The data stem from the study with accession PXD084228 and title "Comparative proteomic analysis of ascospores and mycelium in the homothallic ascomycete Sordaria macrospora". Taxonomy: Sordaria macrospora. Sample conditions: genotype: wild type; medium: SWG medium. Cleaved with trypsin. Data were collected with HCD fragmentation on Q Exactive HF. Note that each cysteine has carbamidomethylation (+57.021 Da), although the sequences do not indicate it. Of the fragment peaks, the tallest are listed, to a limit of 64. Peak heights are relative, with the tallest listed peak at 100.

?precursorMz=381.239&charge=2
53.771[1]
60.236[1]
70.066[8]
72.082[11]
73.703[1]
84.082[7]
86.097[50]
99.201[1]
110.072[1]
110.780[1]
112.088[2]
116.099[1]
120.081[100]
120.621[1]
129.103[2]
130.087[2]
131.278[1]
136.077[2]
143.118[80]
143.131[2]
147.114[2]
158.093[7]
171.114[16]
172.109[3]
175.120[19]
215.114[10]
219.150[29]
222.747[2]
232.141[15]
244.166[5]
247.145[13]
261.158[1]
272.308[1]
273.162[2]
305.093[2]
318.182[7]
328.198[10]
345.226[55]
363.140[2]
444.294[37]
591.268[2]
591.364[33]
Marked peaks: immonium V = 72.082; immonium L/I = 86.097; immonium R-NH3 = 112.088; immonium F = 120.081; a2+ = 143.118; y1-NH3+ = 158.093; b2+ = 171.114; y1+ = 175.120; b3+ = 318.182; y4+ = 444.294; y5+ = 591.364
Call: LGFAVVR
Probability: 45%
Next best: LGFVAVR (confidence 10%)
These differ by one swap of neighbours.